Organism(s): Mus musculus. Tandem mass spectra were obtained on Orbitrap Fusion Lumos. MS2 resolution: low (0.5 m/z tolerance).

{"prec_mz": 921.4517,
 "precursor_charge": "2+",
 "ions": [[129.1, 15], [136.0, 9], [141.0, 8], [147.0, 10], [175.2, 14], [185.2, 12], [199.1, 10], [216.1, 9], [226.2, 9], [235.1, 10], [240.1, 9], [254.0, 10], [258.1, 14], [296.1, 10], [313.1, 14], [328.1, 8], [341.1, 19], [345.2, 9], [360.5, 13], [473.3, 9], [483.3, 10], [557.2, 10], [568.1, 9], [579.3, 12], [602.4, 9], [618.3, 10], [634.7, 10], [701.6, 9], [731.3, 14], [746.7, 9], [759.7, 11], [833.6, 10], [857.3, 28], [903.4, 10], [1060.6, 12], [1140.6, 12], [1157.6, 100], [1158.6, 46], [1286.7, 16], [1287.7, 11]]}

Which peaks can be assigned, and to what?
y1+ (147.0), y4+ (473.3), y5+ (602.4), y6+ (731.3), y9+ (1060.6), y10+ (1157.6), y10++ (579.3), y11+ (1286.7), b3+ (254.0), b4+ (341.1), y1-H2O+ (129.1), y10-NH3+ (1140.6), a3+ (226.2), a4+ (313.1), y10+ 13C (1158.6), y11+ 13C (1287.7)

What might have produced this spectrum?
{"[Gln->pyro-Glu]-QAASSQEPSELEELRGK": "99%"}

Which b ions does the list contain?
b3 and b4.

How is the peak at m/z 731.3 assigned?
The peak at m/z 731.3 is y6+: the last 6 residues (EELRGK), charge 1+.

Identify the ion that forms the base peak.
The annotation at m/z 1157.6 is y10+, which stands for the last 10 residues (PSELEELRGK), charge 1+.

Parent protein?
Nuclear mitotic apparatus protein 1 (Numa1, E9Q7G0), residues 266 to 282.